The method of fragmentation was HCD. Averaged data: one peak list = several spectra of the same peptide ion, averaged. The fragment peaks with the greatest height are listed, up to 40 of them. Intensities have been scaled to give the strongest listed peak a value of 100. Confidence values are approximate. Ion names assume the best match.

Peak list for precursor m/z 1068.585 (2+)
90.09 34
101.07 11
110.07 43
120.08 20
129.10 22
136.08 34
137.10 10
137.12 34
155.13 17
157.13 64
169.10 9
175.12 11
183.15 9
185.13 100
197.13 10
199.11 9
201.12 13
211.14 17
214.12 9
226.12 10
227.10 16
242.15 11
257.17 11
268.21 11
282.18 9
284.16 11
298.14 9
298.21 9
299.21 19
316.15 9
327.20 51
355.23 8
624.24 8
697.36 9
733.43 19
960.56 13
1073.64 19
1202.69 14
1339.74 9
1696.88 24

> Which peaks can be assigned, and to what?
242.15 is y2 +GR[Label:13C(6)15N(4)]; 355.23 is y3 +I; 733.43 is y7; 960.56 is y9 +NI; 1073.64 is y10 +L; 1202.69 is y11 +E; 1339.74 is y12 +H; 1696.88 is y15 +PEM; 185.13 is b2 +AI; 327.20 is b4 +AA; 157.13 is a2; 299.21 is a4; 183.15 is int IP-CO; 199.11 is int PE-CO; 211.14 is int IP; 227.10 is int PE; 282.18 is int AIP; 298.21 is int AII; 624.24 is int PEMHE; 110.07 is imm. H

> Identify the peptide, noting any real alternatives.
AIAAIPEMHELNIGHAIIGR[Label:13C(6)15N(4)], 99%

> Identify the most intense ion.
The peak at m/z 185.13 belongs to b2, i.e. the first 2 residues (AI), charge 1+.

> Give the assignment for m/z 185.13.
m/z 185.13 = b2; the first 2 residues (AI), charge 1+.